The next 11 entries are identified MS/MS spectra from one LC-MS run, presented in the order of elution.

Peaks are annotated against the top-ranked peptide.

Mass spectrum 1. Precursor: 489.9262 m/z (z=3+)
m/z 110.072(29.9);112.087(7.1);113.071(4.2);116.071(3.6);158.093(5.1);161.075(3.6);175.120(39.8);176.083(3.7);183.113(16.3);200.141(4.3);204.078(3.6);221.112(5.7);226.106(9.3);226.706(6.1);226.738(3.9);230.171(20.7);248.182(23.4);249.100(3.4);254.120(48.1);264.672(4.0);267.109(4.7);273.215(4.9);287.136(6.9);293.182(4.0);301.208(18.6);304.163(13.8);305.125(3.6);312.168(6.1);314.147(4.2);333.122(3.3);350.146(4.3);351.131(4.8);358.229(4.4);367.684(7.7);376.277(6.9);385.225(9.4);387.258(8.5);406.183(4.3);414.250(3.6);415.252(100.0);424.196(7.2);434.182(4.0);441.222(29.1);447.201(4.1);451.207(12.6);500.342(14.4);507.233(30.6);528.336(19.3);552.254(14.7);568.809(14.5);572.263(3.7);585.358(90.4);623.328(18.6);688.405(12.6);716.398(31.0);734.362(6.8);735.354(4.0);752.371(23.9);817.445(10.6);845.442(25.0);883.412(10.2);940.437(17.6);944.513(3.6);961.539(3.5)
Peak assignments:
mz,ion
175.120,y1
304.163,y2
716.398,y5
845.442,y6
944.513,y7
623.328,b3
752.371,b4
158.093,y1-NH3
287.136,y2-NH3
734.362,b4-H2O
112.087,R-NH3 immonium
230.171,cleaved tag
735.354,b4-H2O 13C
Putative peptide: (tmt)-FM(ox)VERQQER (0.99)

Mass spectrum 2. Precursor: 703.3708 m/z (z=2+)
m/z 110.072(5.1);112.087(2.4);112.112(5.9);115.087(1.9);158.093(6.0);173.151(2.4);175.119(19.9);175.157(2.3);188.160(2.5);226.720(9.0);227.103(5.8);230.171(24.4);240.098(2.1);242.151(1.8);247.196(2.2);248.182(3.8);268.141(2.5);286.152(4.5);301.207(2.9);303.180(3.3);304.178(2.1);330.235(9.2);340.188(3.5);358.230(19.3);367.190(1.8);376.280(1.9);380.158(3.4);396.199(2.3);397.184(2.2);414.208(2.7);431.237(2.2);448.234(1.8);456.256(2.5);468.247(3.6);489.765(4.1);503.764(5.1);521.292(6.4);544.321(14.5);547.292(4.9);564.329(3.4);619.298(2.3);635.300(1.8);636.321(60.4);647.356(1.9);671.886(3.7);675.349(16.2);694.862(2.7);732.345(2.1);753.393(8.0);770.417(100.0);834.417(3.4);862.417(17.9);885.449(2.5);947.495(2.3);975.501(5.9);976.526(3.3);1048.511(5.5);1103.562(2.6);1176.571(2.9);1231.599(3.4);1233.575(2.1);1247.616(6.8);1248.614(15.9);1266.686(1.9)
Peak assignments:
mz,ion
175.119,y1
303.180,y2
431.237,y3
544.321,y4
770.417,y6
885.449,y7
1048.511,y8
358.230,b1
521.292,b2
636.321,b3
862.417,b5
975.501,b6
1103.562,b7
158.093,y1-NH3
286.152,y2-NH3
414.208,y3-NH3
753.393,y6-NH3
619.298,b3-NH3
330.235,a1
834.417,a5
947.495,a6
694.862,precursor-NH3^2+
227.103,int(PE)
242.151,int(LQ)
340.188,int(PEL)
468.247,int(PELQ)
112.087,R-NH3 immonium
230.171,cleaved tag
Putative peptide: (tmt)-QYDPELQQR (0.99)

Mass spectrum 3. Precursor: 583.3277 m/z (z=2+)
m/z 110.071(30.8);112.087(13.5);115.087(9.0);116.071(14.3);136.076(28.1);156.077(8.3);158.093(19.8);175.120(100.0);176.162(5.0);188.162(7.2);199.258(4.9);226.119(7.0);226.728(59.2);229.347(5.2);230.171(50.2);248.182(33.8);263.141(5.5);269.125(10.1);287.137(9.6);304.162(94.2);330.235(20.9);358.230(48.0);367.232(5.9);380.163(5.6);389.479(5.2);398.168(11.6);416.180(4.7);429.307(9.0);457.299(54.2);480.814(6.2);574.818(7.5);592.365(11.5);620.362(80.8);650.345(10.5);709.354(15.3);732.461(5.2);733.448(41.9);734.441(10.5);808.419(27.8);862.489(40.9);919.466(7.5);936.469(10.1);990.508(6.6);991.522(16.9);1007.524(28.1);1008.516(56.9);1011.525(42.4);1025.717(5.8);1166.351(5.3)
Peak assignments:
mz,ion
175.120,y1
304.162,y2
709.354,y5
808.419,y6
358.230,b1
457.299,b2
620.362,b3
733.448,b4
862.489,b5
158.093,y1-NH3
287.137,y2-NH3
416.180,y3-NH3
330.235,a1
429.307,a2
592.365,a3
574.818,precursor-NH3^2+
263.141,int(VY)
112.087,R-NH3 immonium
136.076,Y immonium
230.171,cleaved tag
734.441,b4 13C
Putative peptide: (tmt)-QVYIEER (0.99)

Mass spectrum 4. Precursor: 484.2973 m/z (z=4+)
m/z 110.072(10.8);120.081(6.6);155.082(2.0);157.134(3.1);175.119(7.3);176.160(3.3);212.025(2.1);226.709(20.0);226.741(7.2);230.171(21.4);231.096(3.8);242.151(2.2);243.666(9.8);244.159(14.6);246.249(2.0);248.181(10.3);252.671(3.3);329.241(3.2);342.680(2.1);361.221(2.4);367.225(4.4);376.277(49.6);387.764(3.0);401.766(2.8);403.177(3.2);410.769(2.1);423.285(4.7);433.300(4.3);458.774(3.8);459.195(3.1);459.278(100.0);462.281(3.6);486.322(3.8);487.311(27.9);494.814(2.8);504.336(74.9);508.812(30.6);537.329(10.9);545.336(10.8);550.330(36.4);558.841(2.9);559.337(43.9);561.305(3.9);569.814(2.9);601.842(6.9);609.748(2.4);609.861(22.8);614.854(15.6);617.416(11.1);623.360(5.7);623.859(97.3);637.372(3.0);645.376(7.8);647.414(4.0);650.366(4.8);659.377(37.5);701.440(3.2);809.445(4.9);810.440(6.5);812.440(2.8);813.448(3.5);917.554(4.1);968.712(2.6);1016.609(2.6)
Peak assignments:
mz,ion
376.277,y1
504.336,y2
252.671,y2^2+
617.416,y3
401.766,b3^2+
917.554,b4
459.278,b4^2+
1016.609,b5
508.812,b5^2+
559.337,b6^2+
623.859,b7^2+
659.377,b8^2+
486.322,y2-H2O
487.311,y2-NH3
244.159,y2-NH3^2+
550.330,b6-H2O^2+
614.854,b7-H2O^2+
650.366,b8-H2O^2+
231.096,int(TE)
242.151,int(IQ)
230.171,cleaved tag
Putative peptide: (tmt)-K(tmt)NTDVTEAIQK(tmt) (0.99)

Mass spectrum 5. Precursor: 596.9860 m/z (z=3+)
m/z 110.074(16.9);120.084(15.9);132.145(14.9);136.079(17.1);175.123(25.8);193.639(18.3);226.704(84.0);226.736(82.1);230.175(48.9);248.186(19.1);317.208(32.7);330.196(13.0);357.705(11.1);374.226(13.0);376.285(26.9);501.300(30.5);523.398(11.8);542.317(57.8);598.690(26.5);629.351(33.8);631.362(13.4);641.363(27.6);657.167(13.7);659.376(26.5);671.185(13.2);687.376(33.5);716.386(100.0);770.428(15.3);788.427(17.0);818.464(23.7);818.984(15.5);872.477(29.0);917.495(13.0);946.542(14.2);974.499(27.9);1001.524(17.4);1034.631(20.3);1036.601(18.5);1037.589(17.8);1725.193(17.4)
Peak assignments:
mz,ion
175.123,y1
374.226,y3
542.317,y5
629.351,y6
716.386,y7
872.477,y9
1001.524,y10
317.208,b1
501.300,b3
687.376,b4
788.427,b5
974.499,b7
770.428,b5-H2O
230.175,cleaved tag
Putative peptide: (tmt)-SPSWTEGVSSPAAQR (0.99)

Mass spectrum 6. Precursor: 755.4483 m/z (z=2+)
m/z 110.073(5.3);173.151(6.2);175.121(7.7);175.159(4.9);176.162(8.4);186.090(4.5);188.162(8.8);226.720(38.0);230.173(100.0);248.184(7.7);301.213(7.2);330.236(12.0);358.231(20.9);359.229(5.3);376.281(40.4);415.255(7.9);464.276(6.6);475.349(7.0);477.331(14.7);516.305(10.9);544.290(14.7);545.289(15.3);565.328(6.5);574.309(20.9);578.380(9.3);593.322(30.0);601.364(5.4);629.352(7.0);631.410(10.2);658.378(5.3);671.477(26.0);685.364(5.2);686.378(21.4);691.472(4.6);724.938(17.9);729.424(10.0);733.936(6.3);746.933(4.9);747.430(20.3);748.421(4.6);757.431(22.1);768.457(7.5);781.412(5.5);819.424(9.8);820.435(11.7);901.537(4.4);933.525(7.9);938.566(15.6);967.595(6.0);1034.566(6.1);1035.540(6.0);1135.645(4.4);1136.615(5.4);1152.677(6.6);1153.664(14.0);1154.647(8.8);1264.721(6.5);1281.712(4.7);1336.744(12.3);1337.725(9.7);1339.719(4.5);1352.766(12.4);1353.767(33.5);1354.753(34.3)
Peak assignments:
mz,ion
376.281,y1
477.331,y2
578.380,y3
691.472,y4
1152.677,y8
358.231,b1
415.255,b2
544.290,b3
819.424,b5
1135.645,y8-NH3
330.236,a1
516.305,a3
746.933,precursor-NH3^2+
230.173,cleaved tag
359.229,b1 13C
Putative peptide: (tmt)-QGEFQLTTK(tmt) (0.99)

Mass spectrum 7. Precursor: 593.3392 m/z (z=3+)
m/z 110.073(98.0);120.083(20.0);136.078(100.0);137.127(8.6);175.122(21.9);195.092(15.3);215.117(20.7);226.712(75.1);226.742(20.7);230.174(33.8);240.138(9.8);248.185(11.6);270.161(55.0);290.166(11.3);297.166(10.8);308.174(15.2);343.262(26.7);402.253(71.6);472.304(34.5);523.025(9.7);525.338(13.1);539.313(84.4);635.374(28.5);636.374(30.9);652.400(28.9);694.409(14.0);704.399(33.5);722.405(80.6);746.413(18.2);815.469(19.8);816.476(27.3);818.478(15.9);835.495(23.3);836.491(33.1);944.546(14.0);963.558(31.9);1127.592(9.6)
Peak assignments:
mz,ion
175.122,y1
402.253,y4
539.313,y5
270.161,y5^2+
652.400,y6
815.469,y7
343.262,b1
472.304,b2
635.374,b3
722.405,b4
835.495,b5
963.558,b6
215.117,y2-NH3
704.399,b4-H2O
694.409,a4
195.092,int(HG)
308.174,int(IHG)
110.073,H immonium
136.078,Y immonium
230.174,cleaved tag
Putative peptide: (tmt)-IEYSLQYIHGIGR (0.99)

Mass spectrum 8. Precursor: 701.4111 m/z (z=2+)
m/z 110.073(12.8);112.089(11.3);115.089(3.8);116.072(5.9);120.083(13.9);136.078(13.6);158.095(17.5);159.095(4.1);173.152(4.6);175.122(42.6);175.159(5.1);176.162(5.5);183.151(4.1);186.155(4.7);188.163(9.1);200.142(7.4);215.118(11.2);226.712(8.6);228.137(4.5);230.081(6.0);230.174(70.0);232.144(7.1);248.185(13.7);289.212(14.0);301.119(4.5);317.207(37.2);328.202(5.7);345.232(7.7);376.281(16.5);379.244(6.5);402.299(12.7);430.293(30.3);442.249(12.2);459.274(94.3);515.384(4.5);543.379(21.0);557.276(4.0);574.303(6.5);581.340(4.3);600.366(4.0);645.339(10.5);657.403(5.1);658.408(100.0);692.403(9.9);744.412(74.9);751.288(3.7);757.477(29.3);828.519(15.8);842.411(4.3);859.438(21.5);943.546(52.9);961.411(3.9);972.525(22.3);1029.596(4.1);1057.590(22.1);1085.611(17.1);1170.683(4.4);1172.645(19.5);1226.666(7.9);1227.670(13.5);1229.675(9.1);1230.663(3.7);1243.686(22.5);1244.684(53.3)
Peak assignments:
mz,ion
175.122,y1
232.144,y2
345.232,y3
459.274,y4
574.303,y5
645.339,y6
744.412,y7
859.438,y8
972.525,y9
1085.611,y10
317.207,b1
430.293,b2
543.379,b3
658.408,b4
757.477,b5
828.519,b6
943.546,b7
1057.590,b8
1170.683,b9
158.095,y1-NH3
215.118,y2-NH3
328.202,y3-NH3
442.249,y4-NH3
557.276,y5-NH3
842.411,y8-NH3
289.212,a1
402.299,a2
515.384,a3
1029.596,a8
692.403,precursor-H2O^2+
200.142,int(NL-CO)
228.137,int(NL)
230.081,int(DN)
301.119,int(ADN)
112.089,R-NH3 immonium
230.174,cleaved tag
159.095,y1-NH3 13C
Putative peptide: (tmt)-SLLDVADNLGR (0.99)

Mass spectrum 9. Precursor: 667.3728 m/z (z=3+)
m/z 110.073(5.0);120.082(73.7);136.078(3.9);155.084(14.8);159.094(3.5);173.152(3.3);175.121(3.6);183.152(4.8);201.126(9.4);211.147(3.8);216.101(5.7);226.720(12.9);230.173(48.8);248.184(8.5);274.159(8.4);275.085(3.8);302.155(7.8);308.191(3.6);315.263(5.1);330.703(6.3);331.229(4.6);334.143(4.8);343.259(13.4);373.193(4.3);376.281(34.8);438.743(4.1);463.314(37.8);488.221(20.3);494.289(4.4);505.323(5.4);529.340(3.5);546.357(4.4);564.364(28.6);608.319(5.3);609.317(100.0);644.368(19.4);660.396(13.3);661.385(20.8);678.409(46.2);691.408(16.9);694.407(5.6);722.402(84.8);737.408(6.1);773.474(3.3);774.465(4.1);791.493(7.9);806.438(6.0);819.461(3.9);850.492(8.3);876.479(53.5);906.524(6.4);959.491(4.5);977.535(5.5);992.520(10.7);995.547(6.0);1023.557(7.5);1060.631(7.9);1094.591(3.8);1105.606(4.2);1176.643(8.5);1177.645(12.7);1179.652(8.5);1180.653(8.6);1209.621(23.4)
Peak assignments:
mz,ion
376.281,y1
463.314,y2
564.364,y3
678.409,y4
791.493,y5
906.524,y6
494.289,b2
609.317,b3
722.402,b4
819.461,b5
876.479,b6
1023.557,b7
1094.591,b8
1209.621,b9
546.357,y3-H2O
660.396,y4-H2O
330.703,y4-H2O^2+
774.465,y5-NH3
694.407,a4
995.547,a7
155.084,int(PG)
183.152,int(LP-CO)
211.147,int(LP)
216.101,int(NT)
302.155,int(PGF)
334.143,int(FAD)
373.193,int(PGFA)
488.221,int(PGFAD)
120.082,F immonium
136.078,Y immonium
230.173,cleaved tag
Putative peptide: (tmt)-TYDLPGFADINTSK(tmt) (0.99)

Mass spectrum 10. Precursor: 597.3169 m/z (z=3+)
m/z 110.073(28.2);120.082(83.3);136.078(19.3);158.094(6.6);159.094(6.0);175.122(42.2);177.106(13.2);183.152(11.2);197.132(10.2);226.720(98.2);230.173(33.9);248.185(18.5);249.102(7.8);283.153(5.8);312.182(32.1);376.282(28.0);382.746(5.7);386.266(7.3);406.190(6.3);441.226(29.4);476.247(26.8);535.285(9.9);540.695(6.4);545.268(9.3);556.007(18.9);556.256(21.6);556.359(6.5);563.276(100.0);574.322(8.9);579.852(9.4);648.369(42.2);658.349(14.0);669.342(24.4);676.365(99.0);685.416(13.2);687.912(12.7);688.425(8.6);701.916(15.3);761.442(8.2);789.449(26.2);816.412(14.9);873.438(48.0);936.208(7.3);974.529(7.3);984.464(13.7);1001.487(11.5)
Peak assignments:
mz,ion
175.122,y1
312.182,y2
441.226,y3
556.256,y4
669.342,y5
816.412,y6
873.438,y7
1001.487,y8
476.247,b2
563.276,b3
676.365,b4
789.449,b5
974.529,b7
158.094,y1-NH3
984.464,y8-NH3
545.268,b3-H2O
658.349,b4-H2O
535.285,a3
648.369,a4
110.073,H immonium
120.082,F immonium
230.173,cleaved tag
Putative peptide: (tmt)-MDSLLQGFLDEHR (0.99)

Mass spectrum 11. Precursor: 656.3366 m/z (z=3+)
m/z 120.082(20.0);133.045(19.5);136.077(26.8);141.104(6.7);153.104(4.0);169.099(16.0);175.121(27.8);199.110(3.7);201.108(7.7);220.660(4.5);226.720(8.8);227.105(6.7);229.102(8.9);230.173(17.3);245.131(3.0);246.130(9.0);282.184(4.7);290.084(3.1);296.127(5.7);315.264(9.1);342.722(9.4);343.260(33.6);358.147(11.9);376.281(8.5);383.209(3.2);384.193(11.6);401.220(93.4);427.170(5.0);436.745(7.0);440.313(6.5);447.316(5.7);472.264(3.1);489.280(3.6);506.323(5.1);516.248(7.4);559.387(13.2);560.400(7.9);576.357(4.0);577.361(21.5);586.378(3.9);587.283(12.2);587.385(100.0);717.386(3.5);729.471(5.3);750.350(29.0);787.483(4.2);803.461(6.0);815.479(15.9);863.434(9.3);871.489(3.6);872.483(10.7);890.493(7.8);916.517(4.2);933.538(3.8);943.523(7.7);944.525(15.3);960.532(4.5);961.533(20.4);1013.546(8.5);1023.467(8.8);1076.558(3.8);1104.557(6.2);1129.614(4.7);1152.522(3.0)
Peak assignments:
mz,ion
175.121,y1
401.220,y3
516.248,y4
587.283,y5
750.350,y6
863.434,y7
1023.467,y8
1152.522,y9
343.260,b1
440.313,b2
587.385,b3
815.479,b5
944.525,b6
1104.557,b7
383.209,y3-H2O
384.193,y3-NH3
315.264,a1
559.387,a3
787.483,a5
916.517,a6
1076.558,a7
199.110,int(PE-CO)
201.108,int(PM-CO)
227.105,int(PE)
229.102,int(PM)
245.131,int(PF)
290.084,int(EC(cam))
358.147,int(PME)
120.082,F immonium
133.045,C(cam) immonium
136.077,Y immonium
230.173,cleaved tag
560.400,a3 13C
Putative peptide: (tmt)-LPFPMEC(cam)LYADPER (0.99)

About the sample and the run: The sample originates from Arabidopsis thaliana. The study compares the proteome response to endoplasmic reticulum stress, induced by tunicamycin, in seedlings of two Arabidopsis ecotypes (Col and Ler) differing in stress sensitivity, with a bzip28 bzip60 double mutant in the Col background as a further control. Untreated and treated seedlings were analysed in three biological replicates using TMT isobaric labelling, so each run holds a mix of conditions. Whole 9-day-old seedlings treated 12 h with 5 µg/mL tunicamycin or untreated; urea lysis, TCA precipitation, trypsin digestion, TMT labelling, high-pH reverse-phase fractionation, nanoLC-MS/MS on Q Exactive Plus. Digestion enzyme: trypsin. Dissociation method: HCD.